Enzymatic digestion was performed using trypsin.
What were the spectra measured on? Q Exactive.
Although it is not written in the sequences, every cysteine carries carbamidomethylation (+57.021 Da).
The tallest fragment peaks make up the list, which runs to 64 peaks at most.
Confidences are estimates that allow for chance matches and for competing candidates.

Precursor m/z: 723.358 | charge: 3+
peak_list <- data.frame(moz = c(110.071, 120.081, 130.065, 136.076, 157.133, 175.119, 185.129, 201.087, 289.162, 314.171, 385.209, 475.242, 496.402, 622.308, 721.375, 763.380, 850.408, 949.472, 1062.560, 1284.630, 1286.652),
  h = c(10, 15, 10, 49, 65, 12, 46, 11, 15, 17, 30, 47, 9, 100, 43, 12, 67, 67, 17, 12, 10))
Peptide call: ALEVTHYLGGENYVFWGGR 90%
Calculated mass: 2167.0487 Da
Explained intensity: 65%
Bond coverage: 8 of 18
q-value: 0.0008
What each peak is:
175.119 y1
289.162 y3
475.242 y4
622.308 y5
721.375 y6
185.129 b2
314.171 b3
1284.630 b12
157.133 a2
110.071 H immonium
120.081 F immonium
136.076 Y immonium